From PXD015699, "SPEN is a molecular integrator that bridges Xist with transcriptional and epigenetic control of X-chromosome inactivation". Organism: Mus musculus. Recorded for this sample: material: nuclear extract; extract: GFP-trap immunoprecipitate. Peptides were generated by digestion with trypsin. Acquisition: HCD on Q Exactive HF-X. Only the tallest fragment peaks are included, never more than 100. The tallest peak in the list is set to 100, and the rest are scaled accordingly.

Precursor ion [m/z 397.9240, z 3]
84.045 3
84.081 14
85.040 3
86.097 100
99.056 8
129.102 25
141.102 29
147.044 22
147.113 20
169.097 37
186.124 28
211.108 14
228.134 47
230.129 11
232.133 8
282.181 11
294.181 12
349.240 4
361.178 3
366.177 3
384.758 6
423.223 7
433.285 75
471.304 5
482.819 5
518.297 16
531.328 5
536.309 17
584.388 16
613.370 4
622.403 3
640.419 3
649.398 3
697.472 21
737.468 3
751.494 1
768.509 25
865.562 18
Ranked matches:
1. LNVPAILRAPK (0.99)
Elemental formula: C55H98N16O13; Theoretical neutral mass: 1190.7499 Da; Precursor error: +0.2 ppm; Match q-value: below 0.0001; Protein match: PHD finger protein 14 (Phf14, Q9D4H9); Organism: Mus musculus; Neutral mass: 1190.750 Da; Residues whose order the peaks leave open: L1-N2, R8-P10
Ion assignments:
84.081,immonium K-NH3
86.097,immonium L/I
129.102,y1-H2O
141.102,PA-CO internal
147.113,y1
169.097,PA internal
211.108,b2-NH3
228.134,b2
282.181,PAI internal
349.240,y6²⁺
384.758,y7²⁺
433.285,y8²⁺
471.304,y4
482.819,y9²⁺
531.328,y10-NH3²⁺
584.388,y5
622.403,PAILRA internal
697.472,y6
768.509,y7
865.562,y8